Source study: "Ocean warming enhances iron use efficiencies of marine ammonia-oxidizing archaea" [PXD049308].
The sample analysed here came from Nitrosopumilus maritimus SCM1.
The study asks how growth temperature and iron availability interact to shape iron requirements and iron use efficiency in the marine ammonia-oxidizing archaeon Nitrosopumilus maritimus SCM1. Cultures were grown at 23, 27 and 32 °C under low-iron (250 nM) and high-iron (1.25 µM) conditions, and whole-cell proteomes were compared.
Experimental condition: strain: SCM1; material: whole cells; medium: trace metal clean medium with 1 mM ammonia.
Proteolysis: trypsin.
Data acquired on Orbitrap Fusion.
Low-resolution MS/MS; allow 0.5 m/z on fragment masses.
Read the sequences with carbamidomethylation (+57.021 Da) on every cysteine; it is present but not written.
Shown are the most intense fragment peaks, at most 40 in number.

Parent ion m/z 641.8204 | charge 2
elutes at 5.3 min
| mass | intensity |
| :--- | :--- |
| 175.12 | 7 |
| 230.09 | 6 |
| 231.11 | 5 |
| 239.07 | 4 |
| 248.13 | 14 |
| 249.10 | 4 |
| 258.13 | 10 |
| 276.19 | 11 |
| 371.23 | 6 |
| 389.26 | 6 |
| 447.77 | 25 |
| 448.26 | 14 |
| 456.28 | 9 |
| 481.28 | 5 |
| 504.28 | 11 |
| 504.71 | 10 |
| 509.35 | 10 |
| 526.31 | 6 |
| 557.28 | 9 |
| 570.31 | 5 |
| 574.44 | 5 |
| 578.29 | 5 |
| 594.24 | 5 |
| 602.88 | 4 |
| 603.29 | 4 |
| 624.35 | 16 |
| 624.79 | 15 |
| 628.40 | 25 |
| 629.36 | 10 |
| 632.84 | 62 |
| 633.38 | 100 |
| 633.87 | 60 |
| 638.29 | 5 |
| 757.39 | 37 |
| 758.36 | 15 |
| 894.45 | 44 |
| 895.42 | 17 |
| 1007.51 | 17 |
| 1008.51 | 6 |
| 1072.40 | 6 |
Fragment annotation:
175.12,y1
456.28,y4
557.28,y5
628.40,y6
757.39,y7
894.45,y8
447.77,y8^2
1007.51,y9
504.28,y9^2
276.19,b2
389.26,b3
526.31,b4
258.13,b2-H2O
371.23,b3-H2O
509.35,b4-NH3
638.29,b5-NH3
248.13,a2
632.84,p-H2O^2
629.36,y6 M+1
758.36,y7 M+1
895.42,y8 M+1
1008.51,y9 M+1
Best hit: QFIHEATGHSR
Reliability: 0.99
Modified residues: none
Formula: C55H83N19O17
Calculated mass: 1281.6214 Da
Share of listed intensity explained: 57%
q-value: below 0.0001
Source protein: Malate dehydrogenase (mdh, A9A450)
Measured neutral mass: 1281.626 Da